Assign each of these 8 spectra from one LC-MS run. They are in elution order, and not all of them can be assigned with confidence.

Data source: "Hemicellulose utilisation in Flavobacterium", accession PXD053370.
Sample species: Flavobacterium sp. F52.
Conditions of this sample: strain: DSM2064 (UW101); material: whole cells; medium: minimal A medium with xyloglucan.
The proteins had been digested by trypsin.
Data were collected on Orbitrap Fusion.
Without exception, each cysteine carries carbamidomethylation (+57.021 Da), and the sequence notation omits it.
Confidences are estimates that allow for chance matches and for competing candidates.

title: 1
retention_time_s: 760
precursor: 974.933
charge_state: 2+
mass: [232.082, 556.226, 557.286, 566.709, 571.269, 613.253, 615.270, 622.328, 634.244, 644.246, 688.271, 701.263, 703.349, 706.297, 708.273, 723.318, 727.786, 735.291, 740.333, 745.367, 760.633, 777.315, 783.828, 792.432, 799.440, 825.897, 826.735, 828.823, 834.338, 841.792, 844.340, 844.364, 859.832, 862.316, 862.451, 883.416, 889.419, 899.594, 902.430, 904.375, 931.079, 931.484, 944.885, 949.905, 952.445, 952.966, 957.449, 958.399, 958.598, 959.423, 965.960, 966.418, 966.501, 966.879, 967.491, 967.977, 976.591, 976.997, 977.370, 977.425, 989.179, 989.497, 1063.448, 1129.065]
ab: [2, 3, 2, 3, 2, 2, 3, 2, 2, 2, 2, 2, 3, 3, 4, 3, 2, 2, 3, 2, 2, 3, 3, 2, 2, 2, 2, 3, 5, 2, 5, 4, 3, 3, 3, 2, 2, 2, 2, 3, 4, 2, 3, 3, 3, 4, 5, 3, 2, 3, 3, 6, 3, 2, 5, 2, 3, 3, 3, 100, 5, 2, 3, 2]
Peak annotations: y6 at 706.297, y7 at 777.315, y8 at 834.338, y6-H2O at 688.271, y10-H2O at 958.399, y14-H2O++ at 723.318, p-NH3++ at 966.418
Match: IADADKEETAAGAGDEEEK
Chance of being right: 0.60

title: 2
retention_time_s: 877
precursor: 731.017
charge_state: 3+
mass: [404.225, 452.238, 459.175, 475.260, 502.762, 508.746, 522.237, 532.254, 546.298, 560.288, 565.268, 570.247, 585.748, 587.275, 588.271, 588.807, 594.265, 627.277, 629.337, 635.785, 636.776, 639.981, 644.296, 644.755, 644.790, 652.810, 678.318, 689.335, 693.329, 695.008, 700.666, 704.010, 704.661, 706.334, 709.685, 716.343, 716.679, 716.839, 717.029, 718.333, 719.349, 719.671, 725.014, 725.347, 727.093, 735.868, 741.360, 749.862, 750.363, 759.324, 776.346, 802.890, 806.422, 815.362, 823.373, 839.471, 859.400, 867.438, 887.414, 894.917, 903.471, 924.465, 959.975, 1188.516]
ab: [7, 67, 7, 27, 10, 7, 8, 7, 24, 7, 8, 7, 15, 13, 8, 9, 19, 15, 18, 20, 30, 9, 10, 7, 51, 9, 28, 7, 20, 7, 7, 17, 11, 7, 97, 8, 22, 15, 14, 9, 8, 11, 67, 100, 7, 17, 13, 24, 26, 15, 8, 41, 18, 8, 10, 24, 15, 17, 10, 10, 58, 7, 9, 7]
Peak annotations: y4 at 404.225, y5 at 475.260, y6 at 546.298, y7 at 693.329, y8 at 806.422, y9 at 903.471, y9++ at 452.238, y10++ at 502.762, y13++ at 652.810, y16++ at 802.890, y19+++ at 639.981, b5 at 459.175, b6 at 587.275, b7 at 644.296, b8 at 759.324, b9 at 887.414, b12++ at 594.265, b13++ at 644.790, b15++ at 749.862, b16++ at 823.373, y7-CH4SO at 629.337, y9-CH4SO at 839.471, b6-NH3 at 570.247, b7-NH3 at 627.277, b12-NH3++ at 585.748, b13-H2O++ at 635.785, p-CH4SO+++ at 709.685, p-H2O+++ at 725.014, p-NH3+++ at 725.347, b15++ iso1 at 750.363
Match: GTDANKGDKEGNTPLM[+15.9949]AAASAR
Chance of being right: 0.99
Chemical formula: C87H147N29O35S
Calculated monoisotopic mass: 2190.0335 Da
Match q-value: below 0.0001

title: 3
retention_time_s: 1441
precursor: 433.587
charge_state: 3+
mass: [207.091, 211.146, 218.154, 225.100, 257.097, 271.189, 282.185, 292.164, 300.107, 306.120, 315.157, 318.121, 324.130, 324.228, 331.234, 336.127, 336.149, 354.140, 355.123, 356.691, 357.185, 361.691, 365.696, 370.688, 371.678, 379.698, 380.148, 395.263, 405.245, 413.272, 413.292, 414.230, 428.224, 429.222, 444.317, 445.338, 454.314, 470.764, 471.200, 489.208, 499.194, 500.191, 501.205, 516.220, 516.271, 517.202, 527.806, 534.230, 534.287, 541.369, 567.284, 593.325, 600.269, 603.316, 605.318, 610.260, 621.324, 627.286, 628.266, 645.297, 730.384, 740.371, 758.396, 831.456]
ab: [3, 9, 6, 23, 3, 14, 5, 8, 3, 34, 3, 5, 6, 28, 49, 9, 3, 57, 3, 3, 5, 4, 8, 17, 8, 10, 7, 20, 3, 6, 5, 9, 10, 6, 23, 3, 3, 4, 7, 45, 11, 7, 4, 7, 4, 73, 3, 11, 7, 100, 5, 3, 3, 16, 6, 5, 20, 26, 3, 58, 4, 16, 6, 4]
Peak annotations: y2 at 218.154, y3 at 331.234, y4 at 444.317, y5 at 541.369, y5++ at 271.189, b2 at 225.100, b3 at 354.140, b4 at 517.202, b5 at 645.297, b6 at 758.396, b6++ at 379.698, b7++ at 428.224, b2-H2O at 207.091, b3-H2O at 336.127, b4-H2O at 499.194, b5-H2O at 627.286, b5-NH3 at 628.266, b6-H2O at 740.371, b6-H2O++ at 370.688, a4 at 489.208, a6 at 730.384, internal-IP at 211.146, internal-YK at 292.164, internal-IPI at 324.228, internal-SEY at 380.148, internal-PIIA at 395.263
Match: HSEYKIPIIAK
Chance of being right: 0.99
Chemical formula: C61H99N15O16
Calculated monoisotopic mass: 1297.7394 Da
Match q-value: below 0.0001

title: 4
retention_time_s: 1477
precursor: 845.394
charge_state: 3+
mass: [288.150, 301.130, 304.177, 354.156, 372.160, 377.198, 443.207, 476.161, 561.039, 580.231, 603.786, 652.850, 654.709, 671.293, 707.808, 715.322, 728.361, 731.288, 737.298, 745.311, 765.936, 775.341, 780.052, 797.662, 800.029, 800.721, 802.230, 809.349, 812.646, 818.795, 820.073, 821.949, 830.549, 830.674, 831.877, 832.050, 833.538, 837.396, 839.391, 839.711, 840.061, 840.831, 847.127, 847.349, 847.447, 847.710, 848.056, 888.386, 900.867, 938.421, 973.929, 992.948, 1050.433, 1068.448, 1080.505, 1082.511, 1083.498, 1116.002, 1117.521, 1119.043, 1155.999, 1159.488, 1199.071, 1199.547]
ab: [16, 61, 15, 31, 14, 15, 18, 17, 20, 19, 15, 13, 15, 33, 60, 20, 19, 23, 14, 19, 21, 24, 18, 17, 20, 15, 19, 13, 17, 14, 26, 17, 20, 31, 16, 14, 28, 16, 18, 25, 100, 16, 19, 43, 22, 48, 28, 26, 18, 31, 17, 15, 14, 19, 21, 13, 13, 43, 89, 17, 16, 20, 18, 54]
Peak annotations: y19++ at 1117.521, y20++ at 1199.071, b2 at 301.130, b3 at 372.160, b4 at 443.207, b6 at 671.293, b12++ at 707.808, b15++ at 888.386, b19++ at 1116.002, b3-H2O at 354.156, b17-H2O++ at 992.948, p-H2O+++ at 839.391, p-NH3+++ at 839.711
Match: HYAANNQETNRDFVDVQIDER
Chance of being right: 0.90
Chemical formula: C106H160N34O39
Calculated monoisotopic mass: 2533.1582 Da
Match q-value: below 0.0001

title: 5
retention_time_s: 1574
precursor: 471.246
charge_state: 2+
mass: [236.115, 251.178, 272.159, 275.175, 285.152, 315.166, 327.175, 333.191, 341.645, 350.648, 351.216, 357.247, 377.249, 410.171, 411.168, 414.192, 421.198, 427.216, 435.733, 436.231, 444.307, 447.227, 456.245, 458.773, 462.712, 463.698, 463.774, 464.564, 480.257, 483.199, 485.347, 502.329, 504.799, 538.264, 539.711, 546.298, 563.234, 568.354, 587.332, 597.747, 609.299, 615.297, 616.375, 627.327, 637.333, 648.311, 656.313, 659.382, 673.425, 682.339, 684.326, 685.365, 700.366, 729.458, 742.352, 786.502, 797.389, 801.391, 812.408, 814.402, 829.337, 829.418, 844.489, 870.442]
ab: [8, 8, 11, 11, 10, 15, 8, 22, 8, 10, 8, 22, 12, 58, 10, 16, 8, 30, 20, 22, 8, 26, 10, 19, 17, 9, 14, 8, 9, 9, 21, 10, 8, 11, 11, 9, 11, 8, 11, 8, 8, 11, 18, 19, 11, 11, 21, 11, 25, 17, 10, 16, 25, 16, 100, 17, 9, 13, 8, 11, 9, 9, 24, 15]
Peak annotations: y2 at 333.191, y3 at 480.257, y4 at 627.327, y5 at 742.352, y6 at 870.442, y6++ at 435.733, b3 at 315.166, b5 at 609.299, y6-NH3++ at 427.216, internal-DFF at 410.171, internal-KDFF at 538.264
Match: AKDFFWK
Chance of being right: 0.99
Chemical formula: C48H64N10O10
Calculated monoisotopic mass: 940.4807 Da
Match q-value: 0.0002

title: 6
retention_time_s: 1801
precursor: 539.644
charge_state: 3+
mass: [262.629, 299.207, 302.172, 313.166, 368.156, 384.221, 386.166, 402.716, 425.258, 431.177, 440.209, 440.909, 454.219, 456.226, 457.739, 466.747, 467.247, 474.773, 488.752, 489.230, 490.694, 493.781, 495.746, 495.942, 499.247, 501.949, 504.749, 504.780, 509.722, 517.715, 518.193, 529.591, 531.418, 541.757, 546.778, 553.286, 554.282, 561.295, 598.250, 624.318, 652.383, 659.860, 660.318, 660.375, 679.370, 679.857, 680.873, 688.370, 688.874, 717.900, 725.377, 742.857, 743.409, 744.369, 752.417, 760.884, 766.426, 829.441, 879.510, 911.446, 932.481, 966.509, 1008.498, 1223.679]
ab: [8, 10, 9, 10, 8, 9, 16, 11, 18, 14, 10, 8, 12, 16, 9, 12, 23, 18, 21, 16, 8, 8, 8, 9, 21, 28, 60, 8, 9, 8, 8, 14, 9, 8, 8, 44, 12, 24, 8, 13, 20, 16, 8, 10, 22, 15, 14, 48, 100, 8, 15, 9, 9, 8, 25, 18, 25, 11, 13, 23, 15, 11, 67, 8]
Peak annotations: y3 at 425.258, y5 at 652.383, y6 at 766.426, y7 at 879.510, y11++ at 659.860, y12++ at 688.370, y13++ at 752.417, y13+++ at 501.949, b3 at 299.207, y12-H2O++ at 679.370, y12-NH3++ at 679.857, y13-H2O++ at 743.409, internal-PLND at 440.209
Match: IKGPLNDLNLNHLR
Chance of being right: 0.99
Chemical formula: C71H121N23O20
Calculated monoisotopic mass: 1615.9158 Da
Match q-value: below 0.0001
Probable second peptide in the scan: NAEAIIPDAFDSTKK (3+), giving b4 at 386.166, b5 at 499.247, y6 at 725.377, y8 at 911.446, y9 at 1008.498

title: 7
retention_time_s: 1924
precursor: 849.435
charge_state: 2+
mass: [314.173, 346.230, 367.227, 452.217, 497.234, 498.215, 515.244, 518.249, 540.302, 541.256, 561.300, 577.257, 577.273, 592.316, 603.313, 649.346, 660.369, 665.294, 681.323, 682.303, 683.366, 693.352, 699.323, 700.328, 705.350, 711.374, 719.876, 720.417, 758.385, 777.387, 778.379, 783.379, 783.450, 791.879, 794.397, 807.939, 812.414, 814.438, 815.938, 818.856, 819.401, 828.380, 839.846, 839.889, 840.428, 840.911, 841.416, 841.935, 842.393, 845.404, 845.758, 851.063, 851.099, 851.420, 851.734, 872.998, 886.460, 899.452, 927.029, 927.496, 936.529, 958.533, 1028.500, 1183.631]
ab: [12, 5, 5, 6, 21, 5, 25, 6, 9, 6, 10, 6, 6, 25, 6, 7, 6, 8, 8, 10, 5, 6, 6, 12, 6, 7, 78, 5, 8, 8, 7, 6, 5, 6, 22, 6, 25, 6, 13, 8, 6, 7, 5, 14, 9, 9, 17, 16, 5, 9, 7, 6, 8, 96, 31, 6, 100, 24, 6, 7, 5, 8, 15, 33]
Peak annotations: y5 at 561.300, y6 at 660.369, y8 at 886.460, y11 at 1183.631, y11++ at 592.316, y12++ at 649.346, b3 at 314.173, b5 at 515.244, b7 at 699.323, b8 at 812.414, b5-H2O at 497.234, b5-NH3 at 498.215, b7-H2O at 681.323, b7-NH3 at 682.303, b8-H2O at 794.397, p-H2O++ at 840.428, p-NH3++ at 840.911, p-NH3++ iso1 at 841.416
Match: ALESNPSLPEVDASIR
Chance of being right: 0.90
Chemical formula: C72H120N20O27
Calculated monoisotopic mass: 1696.8632 Da
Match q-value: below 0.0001

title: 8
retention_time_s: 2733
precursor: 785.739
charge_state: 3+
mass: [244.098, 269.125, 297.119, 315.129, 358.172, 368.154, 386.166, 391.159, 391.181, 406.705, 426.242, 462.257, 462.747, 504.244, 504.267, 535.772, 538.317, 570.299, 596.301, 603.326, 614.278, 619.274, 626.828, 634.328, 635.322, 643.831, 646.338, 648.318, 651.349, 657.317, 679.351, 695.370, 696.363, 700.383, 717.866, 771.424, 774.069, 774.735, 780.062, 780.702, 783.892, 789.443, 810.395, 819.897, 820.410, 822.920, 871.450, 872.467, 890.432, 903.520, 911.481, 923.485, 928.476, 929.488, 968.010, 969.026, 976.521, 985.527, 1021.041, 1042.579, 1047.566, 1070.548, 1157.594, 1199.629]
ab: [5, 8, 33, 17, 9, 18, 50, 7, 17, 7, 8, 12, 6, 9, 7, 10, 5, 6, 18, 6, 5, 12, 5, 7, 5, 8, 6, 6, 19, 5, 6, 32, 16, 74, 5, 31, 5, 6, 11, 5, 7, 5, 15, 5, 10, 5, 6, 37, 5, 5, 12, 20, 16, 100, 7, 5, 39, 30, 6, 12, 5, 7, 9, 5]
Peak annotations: y3 at 391.181, y4 at 504.267, y5 at 603.326, y6 at 700.383, y7 at 771.424, y8 at 872.467, y9 at 929.488, y10 at 1042.579, y11 at 1157.594, y18++ at 985.527, y19++ at 1021.041, b3 at 315.129, b4 at 386.166, b6 at 596.301, b7 at 695.370, b8 at 810.395, b9 at 923.485, b10 at 1070.548, y9-H2O at 911.481, y11-H2O++ at 570.299, y12-H2O++ at 634.328, y16-H2O++ at 871.450, y17-NH3++ at 928.476, y18-H2O++ at 976.521, y20-H2O++ at 1047.566, b3-H2O at 297.119, b4-H2O at 368.154, a4 at 358.172, p-NH3+++ at 780.062, internal-FQD at 391.159, internal-DLFQ at 504.244
Match: ENAAPIVDLFQDLGTAPVIDEK
Chance of being right: 0.99
Chemical formula: C105H167N25O36
Calculated monoisotopic mass: 2354.2006 Da
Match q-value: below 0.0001